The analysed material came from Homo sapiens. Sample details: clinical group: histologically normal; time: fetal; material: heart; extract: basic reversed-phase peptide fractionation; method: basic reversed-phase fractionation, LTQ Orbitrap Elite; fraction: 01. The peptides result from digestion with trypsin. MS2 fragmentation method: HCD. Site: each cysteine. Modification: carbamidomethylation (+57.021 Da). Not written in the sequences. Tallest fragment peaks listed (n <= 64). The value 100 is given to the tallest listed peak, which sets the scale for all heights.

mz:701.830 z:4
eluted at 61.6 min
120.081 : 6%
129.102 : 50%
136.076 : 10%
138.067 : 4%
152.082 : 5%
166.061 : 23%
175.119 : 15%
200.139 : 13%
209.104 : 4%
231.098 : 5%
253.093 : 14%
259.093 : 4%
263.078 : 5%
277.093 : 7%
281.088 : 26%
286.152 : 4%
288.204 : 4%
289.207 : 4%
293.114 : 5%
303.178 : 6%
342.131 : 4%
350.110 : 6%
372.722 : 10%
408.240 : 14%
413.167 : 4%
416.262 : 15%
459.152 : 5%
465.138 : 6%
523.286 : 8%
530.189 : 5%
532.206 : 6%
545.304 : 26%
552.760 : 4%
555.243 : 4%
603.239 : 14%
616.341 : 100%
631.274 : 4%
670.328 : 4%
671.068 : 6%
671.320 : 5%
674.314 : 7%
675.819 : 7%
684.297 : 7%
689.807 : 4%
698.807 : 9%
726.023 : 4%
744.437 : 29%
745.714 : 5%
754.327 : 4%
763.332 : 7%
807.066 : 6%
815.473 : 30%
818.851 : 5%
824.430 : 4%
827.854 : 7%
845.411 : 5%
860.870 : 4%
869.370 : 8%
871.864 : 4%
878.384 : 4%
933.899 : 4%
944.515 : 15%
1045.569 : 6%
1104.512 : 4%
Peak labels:
136.076  imm. Y
152.082  a1
175.119  y1
200.139  int. AK
231.098  int. ET
259.093  int. EE
277.093  b2-H2O
286.152  y2-NH3
293.114  int. YE
303.178  y2
372.722  y6(2+)
408.240  y7(2+)
416.262  y3
523.286  y9(2+)
545.304  y4
616.341  y5
670.328  y16(3+)
744.437  y6
745.714  y18(3+)
815.473  y7
944.515  y8
1045.569  y9
Candidates, best first: {"[Acetyl]-HDCDLLREQYEEETEAKAELQR": "fairly confident, 90%"}
Modified residues: acetylation on the N-terminus | Molecular formula: C116H182N34O45S | Cleavages seen: 11 of 21 | Neutral mass: 2803.291 Da